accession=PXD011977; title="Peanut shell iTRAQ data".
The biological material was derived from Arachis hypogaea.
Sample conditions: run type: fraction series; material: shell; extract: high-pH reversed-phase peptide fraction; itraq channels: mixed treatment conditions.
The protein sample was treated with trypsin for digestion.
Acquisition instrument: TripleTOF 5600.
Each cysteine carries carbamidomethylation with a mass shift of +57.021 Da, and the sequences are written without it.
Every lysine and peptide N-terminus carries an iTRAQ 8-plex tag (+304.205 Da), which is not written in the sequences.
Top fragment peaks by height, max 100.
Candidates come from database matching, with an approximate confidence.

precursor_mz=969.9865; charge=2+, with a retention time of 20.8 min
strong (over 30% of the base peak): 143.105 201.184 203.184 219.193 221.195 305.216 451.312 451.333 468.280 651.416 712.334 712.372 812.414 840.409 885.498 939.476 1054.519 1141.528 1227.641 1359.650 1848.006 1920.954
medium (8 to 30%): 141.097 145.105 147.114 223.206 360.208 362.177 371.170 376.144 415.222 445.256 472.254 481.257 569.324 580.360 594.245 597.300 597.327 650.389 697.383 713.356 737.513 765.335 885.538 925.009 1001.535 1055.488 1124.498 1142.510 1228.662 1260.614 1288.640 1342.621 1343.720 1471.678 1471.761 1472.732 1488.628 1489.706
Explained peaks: 305.216 [whole tag]; 451.312 [y1+]; 468.280 [b1+]; 569.324 [a2+]; 580.360 [y2+]; 597.327 [b2+]; 712.334 [b3+]; 812.414 [a4+]; 840.409 [b4+]; 885.498 [y5+]; 939.476 [b5+]; 1054.519 [b6+]; 1124.498 [b7-NH3+]; 1141.528 [b7+]; 1227.641 [y8+]; 1342.621 [b9-NH3+]; 1359.650 [b9+]; 1471.678 [b10-NH3+]
Peptide call: YEDQVDSFAEK, probability 0.99
Molecular formula: C72[13C]14H131N19[15N]2O29
Share of listed intensity explained: 43%
Cleavages seen: 9 of 10
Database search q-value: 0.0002
Neutral mass: 1937.958 Da